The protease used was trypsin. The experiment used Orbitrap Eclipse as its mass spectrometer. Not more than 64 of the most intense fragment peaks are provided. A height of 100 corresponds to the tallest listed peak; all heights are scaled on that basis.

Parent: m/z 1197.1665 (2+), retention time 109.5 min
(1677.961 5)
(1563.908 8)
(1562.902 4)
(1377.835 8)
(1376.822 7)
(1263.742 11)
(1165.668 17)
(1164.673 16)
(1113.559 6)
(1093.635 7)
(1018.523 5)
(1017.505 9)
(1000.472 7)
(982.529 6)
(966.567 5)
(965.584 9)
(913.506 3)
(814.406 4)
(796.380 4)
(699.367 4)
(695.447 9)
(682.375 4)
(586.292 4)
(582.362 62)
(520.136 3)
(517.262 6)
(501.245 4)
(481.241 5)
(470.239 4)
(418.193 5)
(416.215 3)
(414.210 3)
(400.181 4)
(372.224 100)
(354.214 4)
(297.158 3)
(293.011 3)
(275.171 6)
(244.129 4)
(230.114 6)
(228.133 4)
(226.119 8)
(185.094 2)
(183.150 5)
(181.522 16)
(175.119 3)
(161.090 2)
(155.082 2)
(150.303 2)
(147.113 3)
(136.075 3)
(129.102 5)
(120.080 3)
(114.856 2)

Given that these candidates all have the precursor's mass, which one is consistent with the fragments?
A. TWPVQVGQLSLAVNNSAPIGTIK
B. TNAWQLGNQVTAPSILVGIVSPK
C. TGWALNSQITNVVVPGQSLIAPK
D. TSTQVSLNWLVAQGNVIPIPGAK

D (TSTQVSLNWLVAQGNVIPIPGAK). Matching b and y ions: 1 for A, 1 for B, 1 for C and 14 for D.

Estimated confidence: 99%
Annotated peaks: 147.113 = y1 +K; 275.171 = y3 +GA; 372.224 = y4 +P; 582.362 = y6 +PI; 695.447 = y7 +I; 965.584 = y10 +GNV; 1093.635 = y11 +Q; 1164.673 = y12 +A; 1263.742 = y13 +V; 1376.822 = y14 +L; 1562.902 = y15 +W; 418.193 = b4; 517.262 = b5 +V; 1017.505 = b9; 129.102 = y1-H2O; 354.214 = y4-H2O; 400.181 = b4-H2O; 699.367 = b7-H2O; 1000.472 = b9-NH3; 1113.559 = b10-NH3; 161.090 = a2; 155.082 = int(PG); 226.119 = int(PGA); 228.133 = int(QV); 230.114 = int(TQ); 416.215 = int(STQV); 501.245 = int(SLNW); 1165.668 = y12 isotope; 1377.835 = y14 isotope